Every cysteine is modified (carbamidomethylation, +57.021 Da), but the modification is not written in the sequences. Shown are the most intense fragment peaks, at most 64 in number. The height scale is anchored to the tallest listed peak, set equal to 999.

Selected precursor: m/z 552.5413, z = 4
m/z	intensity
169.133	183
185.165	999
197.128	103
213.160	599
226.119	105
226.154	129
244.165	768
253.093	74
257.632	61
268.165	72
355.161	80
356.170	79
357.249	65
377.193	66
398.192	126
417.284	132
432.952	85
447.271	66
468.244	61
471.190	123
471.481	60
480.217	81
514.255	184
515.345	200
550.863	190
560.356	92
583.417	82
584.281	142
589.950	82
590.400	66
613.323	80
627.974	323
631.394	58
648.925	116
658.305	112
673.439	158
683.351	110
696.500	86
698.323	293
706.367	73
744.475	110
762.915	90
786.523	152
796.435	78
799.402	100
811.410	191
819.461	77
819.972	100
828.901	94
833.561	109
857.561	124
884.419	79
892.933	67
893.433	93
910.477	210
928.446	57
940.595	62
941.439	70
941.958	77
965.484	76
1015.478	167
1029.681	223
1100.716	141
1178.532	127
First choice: IVIPQEIVHYSEWVHAMR
Confidence: 99%
PTMs: none | Formula: C102H155N27O26S | Mass error: +0.2 ppm | Share of listed intensity explained: 36% | Bond coverage: 12 of 17 | Taxon: Aquifex aeolicus | Measured neutral mass: 2206.136 Da | Order not fixed by the main ion series: I1-V2, E6-V8, A16-R18
Peak annotations: a2 185.165, b2 213.160, y4^2+ 257.632, internal-PQE 355.161, y3 377.193, internal-IPQE 468.244, y4 514.255, y5 613.323, y15^3+ 627.974, y10^2+ 658.305, y6 799.402, y13^2+ 828.901, y14-NH3^2+ 884.419, y14^2+ 892.933, y14^2+ 13C 893.433, y7 928.446, y8 1015.478, y9 1178.532
Probably co-isolated: VLAFHDINPVAPVHILIIPK/4 at m/z 552.33, with y2 244.165, y3 357.249, y5 583.417, b6 683.351, y6 696.500, b7 796.435, y7 833.561, b8 910.477, y9 1029.681, y10 1100.716

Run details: The biological material was derived from Aquifex aeolicus. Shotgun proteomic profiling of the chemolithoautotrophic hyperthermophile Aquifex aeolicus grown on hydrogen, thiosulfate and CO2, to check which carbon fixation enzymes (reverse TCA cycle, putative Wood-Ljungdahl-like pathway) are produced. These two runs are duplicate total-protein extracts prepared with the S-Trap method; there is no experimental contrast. Sample details: strain: VF5; material: cells; medium: SME mineral medium with thiosulfate under H2/CO2; time: late exponential phase; extract: total protein extract (5% SDS), S-Trap digestion. Enzyme used for proteolysis: trypsin. Mass spectrometer Q Exactive, fragmentation HCD.